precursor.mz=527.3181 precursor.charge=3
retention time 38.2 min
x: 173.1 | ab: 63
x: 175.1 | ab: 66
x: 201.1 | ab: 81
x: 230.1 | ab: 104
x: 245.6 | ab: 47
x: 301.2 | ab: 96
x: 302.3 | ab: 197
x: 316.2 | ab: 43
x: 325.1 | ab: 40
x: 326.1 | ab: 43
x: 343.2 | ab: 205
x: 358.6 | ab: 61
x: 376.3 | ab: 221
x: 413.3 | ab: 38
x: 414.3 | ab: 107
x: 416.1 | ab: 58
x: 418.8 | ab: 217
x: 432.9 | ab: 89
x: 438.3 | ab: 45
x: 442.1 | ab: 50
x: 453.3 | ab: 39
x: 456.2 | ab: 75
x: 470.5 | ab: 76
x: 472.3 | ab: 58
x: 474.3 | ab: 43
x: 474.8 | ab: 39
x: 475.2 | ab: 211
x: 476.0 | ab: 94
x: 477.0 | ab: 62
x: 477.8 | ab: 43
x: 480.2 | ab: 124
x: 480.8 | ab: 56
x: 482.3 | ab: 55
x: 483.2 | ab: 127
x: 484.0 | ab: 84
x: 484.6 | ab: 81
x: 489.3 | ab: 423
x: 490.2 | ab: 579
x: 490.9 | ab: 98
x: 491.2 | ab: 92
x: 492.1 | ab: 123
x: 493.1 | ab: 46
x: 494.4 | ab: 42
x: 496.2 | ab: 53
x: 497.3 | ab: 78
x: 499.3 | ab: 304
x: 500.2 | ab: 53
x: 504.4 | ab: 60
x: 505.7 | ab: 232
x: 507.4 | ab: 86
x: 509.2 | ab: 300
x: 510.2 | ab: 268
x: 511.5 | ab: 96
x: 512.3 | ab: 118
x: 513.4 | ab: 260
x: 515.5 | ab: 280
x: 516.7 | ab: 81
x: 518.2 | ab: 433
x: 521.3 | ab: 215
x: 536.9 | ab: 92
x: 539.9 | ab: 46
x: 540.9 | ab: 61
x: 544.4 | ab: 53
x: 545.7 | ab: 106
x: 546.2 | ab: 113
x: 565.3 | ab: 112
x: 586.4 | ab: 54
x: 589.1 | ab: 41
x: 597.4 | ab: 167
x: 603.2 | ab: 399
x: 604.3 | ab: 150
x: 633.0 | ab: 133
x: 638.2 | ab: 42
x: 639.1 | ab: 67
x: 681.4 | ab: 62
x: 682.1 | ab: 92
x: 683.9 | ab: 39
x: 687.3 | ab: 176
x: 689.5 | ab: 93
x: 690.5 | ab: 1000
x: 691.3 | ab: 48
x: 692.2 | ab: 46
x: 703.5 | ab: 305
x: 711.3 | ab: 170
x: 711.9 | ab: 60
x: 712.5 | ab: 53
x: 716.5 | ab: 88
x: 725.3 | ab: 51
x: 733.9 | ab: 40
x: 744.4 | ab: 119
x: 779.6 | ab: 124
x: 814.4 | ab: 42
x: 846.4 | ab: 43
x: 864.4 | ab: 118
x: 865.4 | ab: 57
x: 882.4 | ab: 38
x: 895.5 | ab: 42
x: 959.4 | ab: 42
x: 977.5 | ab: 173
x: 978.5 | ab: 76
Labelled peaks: y1 at 376.3 | y2 at 490.2 | y3 at 603.2 | y3++ at 302.3 | y4 at 716.5 | y7++ at 540.9 | y8++ at 597.4 | y9++ at 633.0 | y10++ at 690.5 | b2 at 201.1 | b3 at 316.2 | b8 at 864.4 | b8++ at 432.9 | b9 at 977.5 | b9++ at 489.3 | b10++ at 546.2 | b10-H2O++ at 536.9 | a2 at 173.1 | prec-H2O+++ at 521.3 | y3 M+1 at 604.3 | b8 M+1 at 865.4 | b9 M+1 at 978.5
Proposed sequence: SIDALQHVLINK[+229.1629]
Match confidence: almost certain
Calculated monoisotopic mass: 1578.9296 Da
Precursor error: +1.8 ppm
Matched intensity: 37%
Cleavages seen: 8 of 11
Species: Escherichia coli
Precursor neutral mass: 1578.932 Da
Order not fixed by the main ion series: S1-I2, Q6-V8

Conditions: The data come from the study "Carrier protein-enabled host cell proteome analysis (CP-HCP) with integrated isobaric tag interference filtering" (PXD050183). Sampled organism(s): Escherichia coli. Sample details: strain: DH5-alpha; material: cell lysate digest; medium: LB broth. The protein sample was treated with trypsin for digestion. Recorded with CID fragmentation (instrument: Orbitrap Fusion). MS2 resolution: low (0.5 m/z tolerance).